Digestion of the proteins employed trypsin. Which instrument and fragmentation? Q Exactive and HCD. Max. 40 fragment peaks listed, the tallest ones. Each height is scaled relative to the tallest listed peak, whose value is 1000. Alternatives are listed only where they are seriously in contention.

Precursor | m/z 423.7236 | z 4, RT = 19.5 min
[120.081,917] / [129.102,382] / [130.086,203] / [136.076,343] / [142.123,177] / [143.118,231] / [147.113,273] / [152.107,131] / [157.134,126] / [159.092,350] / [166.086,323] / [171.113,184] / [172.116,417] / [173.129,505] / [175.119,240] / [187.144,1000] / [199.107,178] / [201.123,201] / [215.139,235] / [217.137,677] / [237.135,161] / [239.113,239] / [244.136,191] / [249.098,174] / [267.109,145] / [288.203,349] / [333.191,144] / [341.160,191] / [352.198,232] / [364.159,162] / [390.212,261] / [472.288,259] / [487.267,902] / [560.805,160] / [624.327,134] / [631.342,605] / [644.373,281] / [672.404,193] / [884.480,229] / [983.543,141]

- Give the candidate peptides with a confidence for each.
  MLTPEHVFIHPGWK
Est. probability: 99%

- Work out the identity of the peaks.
  147.113 -> y1; 333.191 -> y2; 390.212 -> y3; 487.267 -> y4; 244.136 -> y4²⁺; 624.327 -> y5; 884.480 -> y7; 983.543 -> y8; 560.805 -> y9²⁺; 129.102 -> y1-H2O; 130.086 -> y1-NH3; 217.137 -> a2; 341.160 -> int(PGW); 364.159 -> int(PEH); 120.081 -> Imm-F; 159.092 -> Imm-W

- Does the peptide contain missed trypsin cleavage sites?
  No, none.